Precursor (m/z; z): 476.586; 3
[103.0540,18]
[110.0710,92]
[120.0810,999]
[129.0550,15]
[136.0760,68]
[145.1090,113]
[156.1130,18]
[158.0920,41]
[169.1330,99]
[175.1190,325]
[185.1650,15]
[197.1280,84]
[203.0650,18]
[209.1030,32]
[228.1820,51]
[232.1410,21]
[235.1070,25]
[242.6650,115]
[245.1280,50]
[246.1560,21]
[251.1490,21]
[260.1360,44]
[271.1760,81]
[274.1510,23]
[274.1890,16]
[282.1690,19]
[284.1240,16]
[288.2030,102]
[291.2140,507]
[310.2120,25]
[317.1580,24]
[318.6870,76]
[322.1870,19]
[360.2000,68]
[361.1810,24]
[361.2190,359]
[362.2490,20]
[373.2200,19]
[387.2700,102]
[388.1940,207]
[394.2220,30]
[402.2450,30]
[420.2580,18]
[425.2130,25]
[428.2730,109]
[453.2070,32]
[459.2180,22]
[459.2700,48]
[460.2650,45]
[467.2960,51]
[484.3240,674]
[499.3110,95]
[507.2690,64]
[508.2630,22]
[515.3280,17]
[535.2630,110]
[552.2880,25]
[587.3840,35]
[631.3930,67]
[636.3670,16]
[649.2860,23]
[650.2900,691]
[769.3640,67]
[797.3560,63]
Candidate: [iTRAQ4plex]-DGAFDFFPVLR
Est. probability: 0.99
Alternative assignments: none
Chemical formula: C66[13C]3H98N15[15N]O17 | Share of listed intensity explained: 67% | Backbone bonds with an ion: 10 of 10 | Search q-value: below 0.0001 | Protein match: Sulfate transporter (Slc26a2, Q62273) | Stretches of unproven order: none
Peak annotations: 175.1190: y1, 288.2030: y2, 387.2700: y3, 484.3240: y4, 242.6650: y4^2, 631.3930: y5, 260.1360: b1, 317.1580: b2, 388.1940: b3, 535.2630: b4, 650.2900: b5, 797.3560: b6, 158.0920: y1-17, 271.1760: y2-17, 467.2960: y4-17, 232.1410: a1, 360.2000: a3, 507.2690: a4, 769.3640: a6, 169.1330: int(PV-28), 197.1280: int(PV), 245.1280: int(FP), 310.2120: int(PVL), 120.0810: immonium F, 145.1090: intact tag

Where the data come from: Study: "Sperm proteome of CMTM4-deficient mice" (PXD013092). The sample was sourced from Mus musculus. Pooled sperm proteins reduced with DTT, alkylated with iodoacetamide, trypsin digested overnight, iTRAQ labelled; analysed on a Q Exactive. Sample conditions: material: sperm; itraq mix: Cmtm4 knockout and wild type. Protease: trypsin. The experiment used Q Exactive as its mass spectrometer.